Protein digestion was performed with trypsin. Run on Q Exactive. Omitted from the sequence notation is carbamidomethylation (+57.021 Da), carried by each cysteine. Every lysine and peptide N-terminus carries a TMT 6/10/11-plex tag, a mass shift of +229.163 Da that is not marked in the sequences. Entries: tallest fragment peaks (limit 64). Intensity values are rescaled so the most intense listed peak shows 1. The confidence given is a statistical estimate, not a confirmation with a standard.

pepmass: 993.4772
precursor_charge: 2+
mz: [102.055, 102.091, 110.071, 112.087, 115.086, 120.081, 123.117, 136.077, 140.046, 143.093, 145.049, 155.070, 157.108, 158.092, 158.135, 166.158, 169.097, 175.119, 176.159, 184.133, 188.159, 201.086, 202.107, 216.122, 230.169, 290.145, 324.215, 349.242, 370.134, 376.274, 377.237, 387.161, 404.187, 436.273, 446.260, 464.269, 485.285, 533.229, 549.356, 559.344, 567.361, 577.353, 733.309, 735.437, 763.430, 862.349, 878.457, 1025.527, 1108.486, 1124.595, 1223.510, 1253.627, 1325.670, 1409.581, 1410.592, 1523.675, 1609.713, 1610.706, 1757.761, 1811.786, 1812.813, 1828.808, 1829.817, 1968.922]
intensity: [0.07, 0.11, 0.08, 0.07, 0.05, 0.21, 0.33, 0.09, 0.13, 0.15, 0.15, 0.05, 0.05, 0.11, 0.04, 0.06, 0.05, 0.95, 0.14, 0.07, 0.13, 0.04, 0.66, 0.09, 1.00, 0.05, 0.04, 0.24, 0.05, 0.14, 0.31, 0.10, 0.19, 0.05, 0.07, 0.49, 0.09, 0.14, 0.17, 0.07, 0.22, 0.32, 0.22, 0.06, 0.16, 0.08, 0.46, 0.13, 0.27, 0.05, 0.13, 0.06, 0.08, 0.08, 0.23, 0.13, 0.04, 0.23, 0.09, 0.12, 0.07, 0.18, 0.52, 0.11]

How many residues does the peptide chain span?
The peptide is 14 residues long.

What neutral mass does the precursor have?
In daltons, 1984.940, from (m/z − 1.00728) × 2.

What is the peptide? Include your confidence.
FSLWDFVEAEENDR - confident, 99%

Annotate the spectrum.
230.169  whole tag
175.119  y_1
464.269  b_2
878.457  b_5
577.353  b_3
377.237  b_1
1108.486  y_9
349.242  a_1
733.309  y_6
120.081  imm F
404.187  y_3
549.356  a_3
763.430  b_4
533.229  y_4
1025.527  b_6
1223.510  y_10
158.092  y_1-17
387.161  y_3-17
1409.581  y_11
862.349  y_7
446.260  b_2-18
112.087  imm R-17
102.055  imm E
559.344  b_3-18
1253.627  b_8
735.437  a_4
1124.595  b_7
290.145  y_2
157.108  y_1-18
436.273  a_2
201.086  internal-EA
1609.713  y_13

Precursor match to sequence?
m/z calculated: 993.4758. Resulting error: +1.5 ppm.

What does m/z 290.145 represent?
It is y_2 at m/z 290.145: the last 2 residues (DR), charge 1+.